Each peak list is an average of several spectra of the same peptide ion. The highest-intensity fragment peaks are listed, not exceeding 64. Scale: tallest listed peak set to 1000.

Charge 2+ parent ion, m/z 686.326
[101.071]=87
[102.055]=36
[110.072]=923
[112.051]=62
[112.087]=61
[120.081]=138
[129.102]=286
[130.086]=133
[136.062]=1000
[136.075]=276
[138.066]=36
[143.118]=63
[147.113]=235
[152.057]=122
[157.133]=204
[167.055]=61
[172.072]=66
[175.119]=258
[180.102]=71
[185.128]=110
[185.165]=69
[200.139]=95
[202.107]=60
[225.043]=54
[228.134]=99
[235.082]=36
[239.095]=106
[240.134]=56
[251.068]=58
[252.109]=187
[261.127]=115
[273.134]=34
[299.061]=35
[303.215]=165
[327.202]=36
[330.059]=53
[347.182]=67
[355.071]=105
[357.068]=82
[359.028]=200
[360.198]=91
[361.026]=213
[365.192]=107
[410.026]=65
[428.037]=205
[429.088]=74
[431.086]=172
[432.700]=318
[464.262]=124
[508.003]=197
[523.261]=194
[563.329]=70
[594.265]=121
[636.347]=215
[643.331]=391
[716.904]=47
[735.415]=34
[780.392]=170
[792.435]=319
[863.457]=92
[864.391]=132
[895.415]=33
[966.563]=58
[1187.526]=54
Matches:
* AIYEDHPWANR, probability 0.99
Explained intensity: 29% | Cleavages seen: 6 of 10 | Residues whose order the peaks leave open: A1-I2, Y3-E4, P7-W8, A9-N10
Peaks accounted for: y1 (175.119) | y3 (360.198) | y5 (643.331) | y6 (780.392) | y7 (895.415) | y9 (1187.526) | y9++ (594.265) | b2 (185.128) | a2 (157.133) | immonium E (102.055) | immonium H (110.072) | immonium R-NH3 (112.087) | immonium Y (136.075)

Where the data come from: The sample material stems from Escherichia coli. Tandem mass spectra were obtained by HCD.